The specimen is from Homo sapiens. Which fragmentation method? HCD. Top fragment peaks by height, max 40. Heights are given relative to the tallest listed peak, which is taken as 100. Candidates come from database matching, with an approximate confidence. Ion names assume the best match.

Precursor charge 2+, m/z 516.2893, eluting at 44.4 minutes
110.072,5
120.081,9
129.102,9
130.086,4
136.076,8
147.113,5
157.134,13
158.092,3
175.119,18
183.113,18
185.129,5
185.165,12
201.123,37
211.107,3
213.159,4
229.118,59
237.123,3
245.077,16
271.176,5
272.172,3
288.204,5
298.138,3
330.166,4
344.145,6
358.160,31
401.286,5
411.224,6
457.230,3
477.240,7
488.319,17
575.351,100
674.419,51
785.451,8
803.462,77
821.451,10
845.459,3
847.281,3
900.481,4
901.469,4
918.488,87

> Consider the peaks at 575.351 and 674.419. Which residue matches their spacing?
Spacing 99.068 -> valine (V), residue mass 99.068.

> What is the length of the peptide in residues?
A total of 9 residues.

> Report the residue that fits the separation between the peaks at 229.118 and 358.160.
Observed 129.042, residue mass 129.043, matched to glutamate (E).

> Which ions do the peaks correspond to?
175.119 is y1 +R, 288.204 is y2 +L, 401.286 is y3 +L, 488.319 is y4 +S, 575.351 is y5 +S, 674.419 is y6 +V, 803.462 is y7 +E, 918.488 is y8 +D, 229.118 is b2 +ID, 358.160 is b3 +E, 457.230 is b4 +V, 158.092 is y1-NH3, 271.176 is y2-NH3, 785.451 is y7-H2O, 900.481 is y8-H2O, 901.469 is y8-NH3, 211.107 is b2-H2O, 201.123 is a2, 330.166 is a3, 245.077 is internal DE, 344.145 is internal DEV

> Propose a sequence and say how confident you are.
  IDEVSSLLR, probability 99%

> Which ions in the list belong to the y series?
y1, y2, y3, y4, y5, y6, y7 and y8.

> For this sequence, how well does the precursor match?
The calculated m/z is 516.2902, so the error is -1.8 ppm.

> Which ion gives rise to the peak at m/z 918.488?
Peak at m/z 918.488, assigned y8: the last 8 residues (DEVSSLLR), charge 1+.